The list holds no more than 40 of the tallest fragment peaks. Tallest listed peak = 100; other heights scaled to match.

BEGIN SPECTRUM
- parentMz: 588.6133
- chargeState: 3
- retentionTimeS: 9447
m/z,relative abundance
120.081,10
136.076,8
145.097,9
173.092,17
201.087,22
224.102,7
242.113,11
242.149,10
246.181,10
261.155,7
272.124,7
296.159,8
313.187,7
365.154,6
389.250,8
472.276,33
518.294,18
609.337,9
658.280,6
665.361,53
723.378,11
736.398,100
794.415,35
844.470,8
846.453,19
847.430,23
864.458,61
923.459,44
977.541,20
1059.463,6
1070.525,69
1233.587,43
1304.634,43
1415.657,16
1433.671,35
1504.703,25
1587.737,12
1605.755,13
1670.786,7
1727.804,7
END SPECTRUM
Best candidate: GTTAEAYFEANHPEVK (confident)
Mods: none | Formula: C78H114N20O27 | Backbone bonds with an ion: 12 of 15 | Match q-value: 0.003 | Measured neutral mass: 1762.818 Da
Fragment assignments: 246.181 [y2], 472.276 [y4], 609.337 [y5], 723.378 [y6], 794.415 [y7], 923.459 [y8], 1070.525 [y9], 1233.587 [y10], 1304.634 [y11], 1433.671 [y12], 1504.703 [y13], 1605.755 [y14], 1415.657 [y12-H2O], 1587.737 [y14-H2O], 242.113 [b3-H2O], 145.097 [int(TA-CO)], 173.092 [int(TA)], 201.087 [int(AE)], 272.124 [int(AEA)], 120.081 [imm(F)], 136.076 [imm(Y)]

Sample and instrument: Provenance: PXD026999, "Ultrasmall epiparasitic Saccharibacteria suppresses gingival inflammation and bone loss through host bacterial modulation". The sample comes from Schaalia odontolytica. Recorded for this sample: material: cell wall; medium: brain heart infusion (BHI) broth; time: 24 h growth; extract: mutanolysin-released cell wall proteins. Proteolysis was carried out with trypsin. Acquired on Orbitrap Fusion.